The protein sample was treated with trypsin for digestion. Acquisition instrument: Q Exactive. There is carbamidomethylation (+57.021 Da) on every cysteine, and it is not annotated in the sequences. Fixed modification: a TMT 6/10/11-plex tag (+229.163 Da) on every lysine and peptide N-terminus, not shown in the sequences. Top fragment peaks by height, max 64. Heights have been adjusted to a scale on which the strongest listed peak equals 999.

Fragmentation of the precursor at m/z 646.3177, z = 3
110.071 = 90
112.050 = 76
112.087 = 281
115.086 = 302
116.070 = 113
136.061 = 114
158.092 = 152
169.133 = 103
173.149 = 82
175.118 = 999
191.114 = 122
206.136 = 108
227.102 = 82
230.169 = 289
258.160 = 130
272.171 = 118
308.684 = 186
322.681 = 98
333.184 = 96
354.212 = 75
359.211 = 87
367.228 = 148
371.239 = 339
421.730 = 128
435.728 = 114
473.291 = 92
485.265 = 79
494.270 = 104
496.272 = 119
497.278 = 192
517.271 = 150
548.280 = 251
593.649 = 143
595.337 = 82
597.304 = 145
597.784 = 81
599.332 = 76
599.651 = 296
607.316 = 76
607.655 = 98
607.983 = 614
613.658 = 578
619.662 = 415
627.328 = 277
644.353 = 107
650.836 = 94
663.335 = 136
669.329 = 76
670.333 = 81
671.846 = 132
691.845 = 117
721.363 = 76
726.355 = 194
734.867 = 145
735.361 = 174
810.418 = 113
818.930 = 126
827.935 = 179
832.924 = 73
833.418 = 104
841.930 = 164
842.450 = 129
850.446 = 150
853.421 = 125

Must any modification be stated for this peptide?
Yes, it bears phosphorylation on S12.

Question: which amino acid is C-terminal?
Arginine [R].

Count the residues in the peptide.
Its length is 15 residues.

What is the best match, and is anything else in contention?
EREPEAASSRGS[Phospho]PVR [high, 95%]

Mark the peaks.
112.087 is Imm-R-NH3, 158.092 is y1-NH3, 175.118 is y1, 230.169 is tag ion, 258.160 is b2 2+, 322.681 is b3 2+, 354.212 is y3-NH3, 359.211 is b1, 371.239 is y3, 435.728 is b5 2+, 485.265 is y10-H3PO4 2+, 497.278 is y5-H3PO4, 613.658 is precursor-H3PO4 3+, 627.328 is b3-NH3, 644.353 is b3, 663.335 is b10-NH3 2+, 671.846 is b10 2+, 691.845 is b11-NH3 2+, 734.867 is b12-H3PO4 2+, 832.924 is b14-H3PO4 2+, 833.418 is b14-H3PO4 2+ isotope, 853.421 is b5-NH3

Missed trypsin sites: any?
2 found, after R2 and R10.

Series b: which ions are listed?
b1, b2, b3, b5 and b10.

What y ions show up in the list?
y1 and y3.

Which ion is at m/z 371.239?
The peak at m/z 371.239 belongs to y3, i.e. the last 3 residues (PVR), charge 1+.